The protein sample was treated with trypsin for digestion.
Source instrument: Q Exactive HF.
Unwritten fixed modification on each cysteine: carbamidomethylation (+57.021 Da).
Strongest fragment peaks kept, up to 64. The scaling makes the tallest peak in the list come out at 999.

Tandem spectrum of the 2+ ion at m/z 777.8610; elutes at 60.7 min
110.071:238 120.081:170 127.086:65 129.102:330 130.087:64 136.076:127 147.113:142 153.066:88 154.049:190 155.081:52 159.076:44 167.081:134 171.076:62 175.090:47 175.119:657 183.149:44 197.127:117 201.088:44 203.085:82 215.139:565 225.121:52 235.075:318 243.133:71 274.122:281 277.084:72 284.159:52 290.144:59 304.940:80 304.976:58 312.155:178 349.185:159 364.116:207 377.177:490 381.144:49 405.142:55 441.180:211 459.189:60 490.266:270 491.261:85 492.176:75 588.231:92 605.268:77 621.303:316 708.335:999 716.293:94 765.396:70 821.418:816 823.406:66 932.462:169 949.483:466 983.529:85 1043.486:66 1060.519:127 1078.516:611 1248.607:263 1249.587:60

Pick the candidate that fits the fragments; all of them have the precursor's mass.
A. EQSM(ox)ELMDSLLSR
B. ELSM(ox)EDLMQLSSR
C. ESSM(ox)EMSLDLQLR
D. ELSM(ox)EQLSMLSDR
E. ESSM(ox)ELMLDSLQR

D, sequence ELSM(ox)EQLSMLSDR. The number of matched b and y ions is 3 for A, 5 for B, 1 for C, 10 for D and 1 for E.

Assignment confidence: 0.99
Peak identities:
m/z 175.12: y1
m/z 215.14: a2
m/z 225.12: b2-H2O
m/z 235.08: internal SM(ox)
m/z 243.13: b2
m/z 277.08: internal M(ox)E
m/z 290.14: y2
m/z 312.16: b3-H2O
m/z 364.12: internal SM(ox)E
m/z 377.18: y3
m/z 405.14: internal M(ox)EQ
m/z 459.19: b4-H2O
m/z 490.27: y4
m/z 492.18: internal SM(ox)EQ
m/z 588.23: b5-H2O
m/z 621.30: y5
m/z 708.34: y6
m/z 716.29: b6-H2O
m/z 821.42: y7
m/z 932.46: y8-NH3
m/z 949.48: y8
m/z 1060.52: y9-H2O
m/z 1078.52: y9